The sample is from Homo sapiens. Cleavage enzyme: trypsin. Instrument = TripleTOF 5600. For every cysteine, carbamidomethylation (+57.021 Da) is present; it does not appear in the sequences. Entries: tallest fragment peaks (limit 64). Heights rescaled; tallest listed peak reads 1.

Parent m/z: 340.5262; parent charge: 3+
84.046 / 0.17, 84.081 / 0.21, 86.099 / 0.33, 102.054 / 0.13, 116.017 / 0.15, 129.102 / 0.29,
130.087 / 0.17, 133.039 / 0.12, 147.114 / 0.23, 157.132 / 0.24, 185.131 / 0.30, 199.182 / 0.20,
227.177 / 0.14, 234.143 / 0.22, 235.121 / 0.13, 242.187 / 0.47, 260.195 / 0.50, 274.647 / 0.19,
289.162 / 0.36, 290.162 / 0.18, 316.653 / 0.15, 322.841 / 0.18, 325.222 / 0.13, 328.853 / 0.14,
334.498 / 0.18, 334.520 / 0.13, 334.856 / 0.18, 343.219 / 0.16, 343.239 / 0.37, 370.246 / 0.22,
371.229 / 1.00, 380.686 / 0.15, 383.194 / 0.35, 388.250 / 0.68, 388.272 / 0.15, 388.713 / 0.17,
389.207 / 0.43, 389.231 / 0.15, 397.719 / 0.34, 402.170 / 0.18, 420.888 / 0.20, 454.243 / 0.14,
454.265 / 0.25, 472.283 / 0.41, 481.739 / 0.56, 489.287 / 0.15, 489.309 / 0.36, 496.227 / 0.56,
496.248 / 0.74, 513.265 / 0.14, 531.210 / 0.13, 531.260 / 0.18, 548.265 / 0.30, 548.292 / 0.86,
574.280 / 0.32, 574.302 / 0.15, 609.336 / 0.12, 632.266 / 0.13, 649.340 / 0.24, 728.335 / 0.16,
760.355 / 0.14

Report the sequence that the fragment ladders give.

The uncharged mass of the precursor at m/z 340.5262 (3+) is 1018.557 Da.

y-ion ladder, read starting at the C-terminus, from H2O plus a proton (19.018):
y1 147.114: +128.096 = K
y2 260.195: +113.081 = L/I
y3 388.250: +128.055 = Q
y4 548.292: +160.042 = C(+57.02)
The whole peptide (MH+) lies 471.27 above the last y ion, matching a gap, not read here

b series, reading in from the N-terminus, initial value a proton (1.007):
b2 242.187: +241.180 = a gap consistent with K + L/I
b3 343.239: +101.052 = T
b4 472.283: +129.044 = E
b6 760.355: +288.072 = a gap consistent with C(+57.02) + Q
Between the last b ion and the whole peptide (MH+ - H2O): 241.20 = a gap consistent with K + L/I

Reading, N- to C-terminus: <gap 241.180>TECQLK (unresolved stretches are given as masses). Each L may be isoleucine.

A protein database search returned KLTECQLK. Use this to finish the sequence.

The gap of 241.180 is KL, calculated 241.179.
Whole peptide: calculated 1018.548 Da, measured 1018.557.

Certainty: 90%
Labelled peaks: 147.114 [y1], 260.195 [y2], 388.250 [y3], 548.292 [y4], 274.647 [y4++], 242.187 [b2], 343.239 [b3], 472.283 [b4], 316.653 [b5++], 760.355 [b6], 380.686 [b6++], 129.102 [y1-H2O], 130.087 [y1-NH3], 370.246 [y3-H2O], 371.229 [y3-NH3], 531.260 [y4-NH3], 325.222 [b3-H2O], 454.265 [b4-H2O], 334.520 [precursor-H2O+++], 84.046 [imm. E-H2O], 84.081 [imm. K-NH3], 86.099 [imm. L/I], 102.054 [imm. E]